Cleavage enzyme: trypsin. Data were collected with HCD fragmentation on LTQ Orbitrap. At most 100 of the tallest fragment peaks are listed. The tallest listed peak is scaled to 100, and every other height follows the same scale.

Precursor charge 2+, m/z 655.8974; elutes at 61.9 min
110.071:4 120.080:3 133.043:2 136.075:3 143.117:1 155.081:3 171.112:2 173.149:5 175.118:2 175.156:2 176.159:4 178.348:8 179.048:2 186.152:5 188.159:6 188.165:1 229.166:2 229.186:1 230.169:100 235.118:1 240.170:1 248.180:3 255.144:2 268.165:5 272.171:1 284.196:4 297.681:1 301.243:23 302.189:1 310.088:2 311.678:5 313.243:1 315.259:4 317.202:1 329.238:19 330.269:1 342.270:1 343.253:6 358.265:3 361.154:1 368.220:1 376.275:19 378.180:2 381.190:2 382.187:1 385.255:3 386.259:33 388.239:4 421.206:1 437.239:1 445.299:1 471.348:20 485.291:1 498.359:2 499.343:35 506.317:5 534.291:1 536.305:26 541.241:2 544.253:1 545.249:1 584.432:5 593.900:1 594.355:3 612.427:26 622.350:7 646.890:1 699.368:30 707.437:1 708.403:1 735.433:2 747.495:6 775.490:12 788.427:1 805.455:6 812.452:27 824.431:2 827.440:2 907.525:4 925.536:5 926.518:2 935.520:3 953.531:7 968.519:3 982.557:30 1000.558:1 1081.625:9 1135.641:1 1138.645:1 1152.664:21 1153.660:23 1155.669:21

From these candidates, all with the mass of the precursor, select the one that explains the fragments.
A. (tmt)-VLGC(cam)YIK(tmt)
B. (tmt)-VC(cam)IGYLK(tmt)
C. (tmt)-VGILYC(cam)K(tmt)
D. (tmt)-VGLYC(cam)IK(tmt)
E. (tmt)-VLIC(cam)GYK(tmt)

C
Matches (b and y ions) = 6 for A, 4 for B, 12 for C, 8 for D and 4 for E.

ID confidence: firm
Identified fragments: y1 at 376.275; y2 at 536.305; y3 at 699.368; y4 at 812.452; y5 at 925.536; y6 at 982.557; b1 at 329.238; b2 at 386.259; b3 at 499.343; b4 at 612.427; b5 at 775.490; b6 at 935.520; a1 at 301.243; a2 at 358.265; a3 at 471.348; a4 at 584.432; a5 at 747.495; a6 at 907.525; precursor-H2O++ at 646.890; int(GI-CO) at 143.117; int(GI) at 171.112; int(GIL) at 284.196; Imm-C(cam) at 133.043; Imm-Y at 136.075; intact tag at 230.169